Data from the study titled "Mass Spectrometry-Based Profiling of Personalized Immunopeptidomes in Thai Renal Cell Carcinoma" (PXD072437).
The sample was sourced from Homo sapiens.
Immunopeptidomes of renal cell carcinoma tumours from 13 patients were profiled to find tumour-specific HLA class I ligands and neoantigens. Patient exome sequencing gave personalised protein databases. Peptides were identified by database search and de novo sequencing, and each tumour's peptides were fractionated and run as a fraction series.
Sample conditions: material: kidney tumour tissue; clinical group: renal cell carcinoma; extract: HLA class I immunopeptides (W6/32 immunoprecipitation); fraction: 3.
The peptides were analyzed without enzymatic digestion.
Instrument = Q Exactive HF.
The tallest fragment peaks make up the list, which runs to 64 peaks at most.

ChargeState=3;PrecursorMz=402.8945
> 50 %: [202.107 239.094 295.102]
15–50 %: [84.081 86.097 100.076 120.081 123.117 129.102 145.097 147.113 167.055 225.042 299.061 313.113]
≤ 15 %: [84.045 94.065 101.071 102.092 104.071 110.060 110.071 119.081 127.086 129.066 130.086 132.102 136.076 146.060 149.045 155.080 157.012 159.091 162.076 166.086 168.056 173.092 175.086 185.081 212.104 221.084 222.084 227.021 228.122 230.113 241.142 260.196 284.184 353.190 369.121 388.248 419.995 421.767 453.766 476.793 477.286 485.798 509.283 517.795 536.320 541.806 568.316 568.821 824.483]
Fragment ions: y1 at 147.113, y2 at 260.196, y6^2 at 388.248, y7^2 at 453.766, y8^2 at 517.795, y9^2 at 568.316, b2 at 173.092, y1-18 at 129.102, y1-17 at 130.086, y7-64^2 at 421.767, y8-64^2 at 485.798, y8-17^2 at 509.283, y9-64^2 at 536.320, b2-18 at 155.080, a2 at 145.097, immonium Q-17 at 84.045, immonium K-17 at 84.081, immonium L/I at 86.097, immonium Q at 101.071, y9^2 isotope at 568.821
Potential peptides: {"ATQMVRM[Oxidation]ILK": "75%", "ATQM[Oxidation]VRMILK": "25%"}
Too few site-determining ions to place the modification firmly.
From protein: T-complex protein 1 subunit epsilon (CCT5, P48643)
Taxon: Homo sapiens
Neutral mass: 1205.662 Da